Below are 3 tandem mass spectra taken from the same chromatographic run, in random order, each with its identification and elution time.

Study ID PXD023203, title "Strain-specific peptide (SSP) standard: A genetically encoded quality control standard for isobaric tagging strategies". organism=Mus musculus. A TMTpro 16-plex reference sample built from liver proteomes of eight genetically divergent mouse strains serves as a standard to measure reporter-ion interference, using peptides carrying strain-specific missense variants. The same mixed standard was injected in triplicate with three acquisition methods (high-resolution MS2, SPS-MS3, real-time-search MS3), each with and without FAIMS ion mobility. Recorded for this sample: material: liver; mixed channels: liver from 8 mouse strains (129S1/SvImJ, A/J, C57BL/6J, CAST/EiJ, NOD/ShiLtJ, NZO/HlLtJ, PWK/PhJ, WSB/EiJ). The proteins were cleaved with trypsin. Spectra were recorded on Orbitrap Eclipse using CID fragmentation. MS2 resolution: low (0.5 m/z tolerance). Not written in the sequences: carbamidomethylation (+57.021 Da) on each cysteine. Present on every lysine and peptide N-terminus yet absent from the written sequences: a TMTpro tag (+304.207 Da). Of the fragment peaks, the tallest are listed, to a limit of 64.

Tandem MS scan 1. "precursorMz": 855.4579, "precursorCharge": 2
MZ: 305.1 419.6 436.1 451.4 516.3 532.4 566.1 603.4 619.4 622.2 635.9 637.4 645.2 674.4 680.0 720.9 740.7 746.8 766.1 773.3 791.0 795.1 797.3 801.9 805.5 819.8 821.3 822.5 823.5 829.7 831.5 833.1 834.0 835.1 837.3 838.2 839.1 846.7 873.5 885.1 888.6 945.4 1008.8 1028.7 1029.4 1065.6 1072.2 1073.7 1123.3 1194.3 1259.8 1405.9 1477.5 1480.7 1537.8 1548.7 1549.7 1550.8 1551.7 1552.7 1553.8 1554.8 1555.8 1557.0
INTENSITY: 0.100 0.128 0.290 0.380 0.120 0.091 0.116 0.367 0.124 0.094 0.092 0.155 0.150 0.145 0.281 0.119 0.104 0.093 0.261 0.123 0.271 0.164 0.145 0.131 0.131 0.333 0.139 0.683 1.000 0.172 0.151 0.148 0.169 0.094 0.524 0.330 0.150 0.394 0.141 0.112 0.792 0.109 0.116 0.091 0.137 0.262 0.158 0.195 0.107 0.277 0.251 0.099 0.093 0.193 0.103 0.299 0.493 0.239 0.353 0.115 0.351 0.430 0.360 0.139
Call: PNEGADGQWK
How sure: 99%
Peak labels: 451.4 [y1], 637.4 [y2], 822.5 [y4], 1008.8 [y6], 1065.6 [y7], 516.3 [b2], 645.2 [b3], 773.3 [b5], 888.6 [b6], 945.4 [b7], 1073.7 [b8], 1259.8 [b9], 619.4 [y2-H2O], 805.5 [y4-NH3], 674.4 [a4], 846.7 [parent-H2O++]
Retention time: 39.4 min

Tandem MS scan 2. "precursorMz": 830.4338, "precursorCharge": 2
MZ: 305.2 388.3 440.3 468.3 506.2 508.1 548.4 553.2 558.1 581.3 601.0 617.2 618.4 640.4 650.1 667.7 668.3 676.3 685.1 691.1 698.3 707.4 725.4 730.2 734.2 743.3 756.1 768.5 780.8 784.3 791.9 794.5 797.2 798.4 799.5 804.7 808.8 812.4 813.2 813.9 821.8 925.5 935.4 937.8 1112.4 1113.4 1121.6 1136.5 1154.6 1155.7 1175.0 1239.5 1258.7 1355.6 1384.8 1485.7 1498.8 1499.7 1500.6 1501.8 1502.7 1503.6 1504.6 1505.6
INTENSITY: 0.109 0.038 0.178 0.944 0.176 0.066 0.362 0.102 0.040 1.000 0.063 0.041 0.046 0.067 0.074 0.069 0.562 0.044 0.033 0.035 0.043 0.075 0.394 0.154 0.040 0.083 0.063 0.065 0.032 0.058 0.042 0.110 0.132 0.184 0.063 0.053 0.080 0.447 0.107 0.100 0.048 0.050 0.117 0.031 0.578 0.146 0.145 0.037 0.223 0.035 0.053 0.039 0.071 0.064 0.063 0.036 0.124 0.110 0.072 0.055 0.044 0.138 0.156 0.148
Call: PHSVSLNDTETR
How sure: 99%
Peak labels: 506.2 [y4], 935.4 [y8], 468.3 [y8++], 1121.6 [y10], 1258.7 [y11], 725.4 [b4], 812.4 [b5], 925.5 [b6], 1154.6 [b8], 1384.8 [b10], 1485.7 [b11], 743.3 [b11++], 707.4 [b4-H2O], 794.5 [b5-H2O], 1136.5 [b8-H2O], 813.2 [b5 13C], 1155.7 [b8 13C]
Retention time: 19.0 min

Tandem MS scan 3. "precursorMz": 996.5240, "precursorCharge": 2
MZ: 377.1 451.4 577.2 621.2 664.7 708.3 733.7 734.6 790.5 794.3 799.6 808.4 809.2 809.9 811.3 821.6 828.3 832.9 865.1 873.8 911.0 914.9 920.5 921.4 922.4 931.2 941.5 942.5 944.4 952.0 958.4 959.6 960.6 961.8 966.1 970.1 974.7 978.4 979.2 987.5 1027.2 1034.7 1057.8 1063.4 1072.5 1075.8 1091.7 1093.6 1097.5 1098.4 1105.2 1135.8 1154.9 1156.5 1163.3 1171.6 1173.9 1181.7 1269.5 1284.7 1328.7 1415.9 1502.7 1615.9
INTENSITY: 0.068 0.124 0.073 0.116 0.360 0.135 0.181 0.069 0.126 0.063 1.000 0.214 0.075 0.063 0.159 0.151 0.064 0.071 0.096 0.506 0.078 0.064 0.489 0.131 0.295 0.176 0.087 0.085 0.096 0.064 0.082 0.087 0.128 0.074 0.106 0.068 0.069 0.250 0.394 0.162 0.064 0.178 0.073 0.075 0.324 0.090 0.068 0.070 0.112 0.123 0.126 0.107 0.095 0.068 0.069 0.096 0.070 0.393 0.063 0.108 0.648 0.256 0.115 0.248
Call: SAGTSLVNFFSSLMNL
How sure: 99%
Peak labels: 377.1 [y3], 577.2 [y5], 664.7 [y6], 811.3 [y7], 958.4 [y8], 1072.5 [y9], 1171.6 [y10], 1284.7 [y11], 621.2 [b4], 708.3 [b5], 821.6 [b6], 920.5 [b7], 1034.7 [b8], 1181.7 [b9], 1328.7 [b10], 1415.9 [b11], 1502.7 [b12], 1615.9 [b13], 794.3 [y7-NH3], 941.5 [y8-NH3], 987.5 [parent-H2O++], 921.4 [b7 13C]
Retention time: 86.6 min